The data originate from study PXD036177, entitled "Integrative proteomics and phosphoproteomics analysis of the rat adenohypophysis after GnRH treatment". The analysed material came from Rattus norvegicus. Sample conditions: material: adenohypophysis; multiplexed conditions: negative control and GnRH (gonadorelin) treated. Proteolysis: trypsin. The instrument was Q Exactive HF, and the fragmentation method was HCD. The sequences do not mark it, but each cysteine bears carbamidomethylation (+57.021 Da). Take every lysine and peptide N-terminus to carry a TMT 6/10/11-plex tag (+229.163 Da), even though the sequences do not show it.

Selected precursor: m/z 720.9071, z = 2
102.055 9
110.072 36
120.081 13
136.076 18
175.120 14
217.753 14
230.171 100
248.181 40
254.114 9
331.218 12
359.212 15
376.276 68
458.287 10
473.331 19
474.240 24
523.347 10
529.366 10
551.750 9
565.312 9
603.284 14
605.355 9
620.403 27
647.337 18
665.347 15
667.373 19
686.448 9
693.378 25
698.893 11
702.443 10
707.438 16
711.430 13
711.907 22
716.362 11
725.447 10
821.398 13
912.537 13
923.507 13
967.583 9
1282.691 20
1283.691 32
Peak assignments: imm(E) 102.055 | imm(F) 120.081 | intact tag 230.171 | a1+ 331.218 | b1+ 359.212 | y1+ 376.276 | b2+ 474.240 | b3+ 603.284 | y4-H2O+ 707.438 | precursor-H2O++ 711.907 | b4+ 716.362 | y4+ 725.447 | y6+ 967.583
Proposed peptides:
* EDELTFTK (confidence 98%)
PTMs: only the fixed ones; Elemental formula: C59[13C]8H107N11[15N]2O21; Calculated mass: 1439.7914 Da; Bond coverage: 5 of 7; Source protein: 1-phosphatidylinositol 4,5-bisphosphate phosphodiesterase gamma-1 (Plcg1, P10686); Position in protein: 807-814; Precursor neutral mass: 1439.800 Da